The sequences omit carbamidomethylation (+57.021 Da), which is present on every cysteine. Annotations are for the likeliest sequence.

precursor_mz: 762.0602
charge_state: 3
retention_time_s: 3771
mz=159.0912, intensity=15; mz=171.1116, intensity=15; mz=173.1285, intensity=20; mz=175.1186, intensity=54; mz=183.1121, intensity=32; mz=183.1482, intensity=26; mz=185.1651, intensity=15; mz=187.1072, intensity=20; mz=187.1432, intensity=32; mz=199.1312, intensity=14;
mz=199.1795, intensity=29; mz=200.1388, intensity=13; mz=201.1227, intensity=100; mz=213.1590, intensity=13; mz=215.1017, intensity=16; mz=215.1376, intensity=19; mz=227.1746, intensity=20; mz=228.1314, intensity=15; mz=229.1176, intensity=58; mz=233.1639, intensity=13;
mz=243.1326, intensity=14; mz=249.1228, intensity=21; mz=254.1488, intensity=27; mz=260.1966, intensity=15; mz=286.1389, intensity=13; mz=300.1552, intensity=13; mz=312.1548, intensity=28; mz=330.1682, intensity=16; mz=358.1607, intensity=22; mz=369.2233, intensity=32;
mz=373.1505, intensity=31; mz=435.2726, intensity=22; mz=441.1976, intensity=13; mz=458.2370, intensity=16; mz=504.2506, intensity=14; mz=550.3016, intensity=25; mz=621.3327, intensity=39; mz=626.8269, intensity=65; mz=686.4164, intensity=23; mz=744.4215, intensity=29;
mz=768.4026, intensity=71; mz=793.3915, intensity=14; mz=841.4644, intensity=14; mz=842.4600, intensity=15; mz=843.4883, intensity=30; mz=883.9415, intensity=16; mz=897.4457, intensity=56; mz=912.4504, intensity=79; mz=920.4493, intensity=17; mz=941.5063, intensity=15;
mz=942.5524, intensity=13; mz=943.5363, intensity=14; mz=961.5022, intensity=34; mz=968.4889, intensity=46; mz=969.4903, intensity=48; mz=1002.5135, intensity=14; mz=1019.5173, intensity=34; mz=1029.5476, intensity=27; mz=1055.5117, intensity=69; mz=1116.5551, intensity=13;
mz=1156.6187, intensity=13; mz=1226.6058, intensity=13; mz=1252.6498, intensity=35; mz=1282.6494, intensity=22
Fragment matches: 175.1186 y1+ | 435.2726 y3+ | 550.3016 y4+ | 621.3327 y5+ | 768.4026 y6+ | 897.4457 y7+ | 968.4889 y8+ | 1055.5117 y9+ | 1282.6494 y12+ | 504.2506 b4+ | 1002.5135 b9+ | 1116.5551 b11+ | 373.1505 b3-H2O+ | 249.1228 a2+ | 300.1552 int(ADI) | 969.4903 y8+ iso1
Top hit: EFNLQSLGIGGLSAEFADIFR - confident, 99%
Elemental formula: C104H158N26O32; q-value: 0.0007; Residues whose order the peaks leave open: E1-L4, Q5-I9, I19-F20

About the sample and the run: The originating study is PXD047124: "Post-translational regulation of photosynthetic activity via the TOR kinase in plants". Species of origin: Nicotiana benthamiana. Sample details: material: leaf; treatment: biotin labelling; time: 2 h; extract: streptavidin enrichment of biotinylated proteins. Digestion of the proteins employed trypsin. Data were collected with HCD fragmentation on Q Exactive.